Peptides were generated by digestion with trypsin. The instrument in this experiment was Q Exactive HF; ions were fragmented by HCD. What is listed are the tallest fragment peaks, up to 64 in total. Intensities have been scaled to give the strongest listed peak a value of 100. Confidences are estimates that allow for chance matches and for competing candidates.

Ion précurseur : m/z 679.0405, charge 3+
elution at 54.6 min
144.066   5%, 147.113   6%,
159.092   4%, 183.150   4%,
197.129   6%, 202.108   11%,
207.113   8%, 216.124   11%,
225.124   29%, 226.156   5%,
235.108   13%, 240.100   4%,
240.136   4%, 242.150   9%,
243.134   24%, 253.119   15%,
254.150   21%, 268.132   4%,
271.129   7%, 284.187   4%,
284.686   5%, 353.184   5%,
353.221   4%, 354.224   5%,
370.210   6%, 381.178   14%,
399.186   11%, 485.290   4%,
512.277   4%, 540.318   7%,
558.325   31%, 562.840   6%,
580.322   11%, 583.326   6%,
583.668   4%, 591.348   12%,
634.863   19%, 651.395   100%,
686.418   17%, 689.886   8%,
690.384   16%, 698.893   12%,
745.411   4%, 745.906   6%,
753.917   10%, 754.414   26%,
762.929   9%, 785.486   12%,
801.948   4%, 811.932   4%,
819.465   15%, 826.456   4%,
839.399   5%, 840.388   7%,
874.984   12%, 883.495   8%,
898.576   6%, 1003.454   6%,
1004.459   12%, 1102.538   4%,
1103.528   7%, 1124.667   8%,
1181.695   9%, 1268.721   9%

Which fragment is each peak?
147.113  y1
558.325  y6
686.418  y7
785.486  y8
898.576  y9
1124.667  y11
562.840  y11++
1181.695  y12
591.348  y12++
1268.721  y13
634.863  y13++
698.893  y14++
762.929  y15++
819.465  y16++
883.495  y17++
540.318  y6-H2O
689.886  y14-H2O++
690.384  y14-NH3++
753.917  y15-H2O++
754.414  y15-NH3++
874.984  y17-NH3++
253.119  b2-NH3
381.178  b3-NH3
242.150  a2
370.210  a3
225.124  internal-EL-H2O
226.156  internal-KP
243.134  internal-EL

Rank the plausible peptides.
(ac)-QVQLQQSGPELVKPGASVK (0.90)

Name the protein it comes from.
Immunoglobulin heavy variable 1-85 (Ighv1-85, A0A075B5Y6), residues 20 to 38 (not unique: other genes encoding it, 4).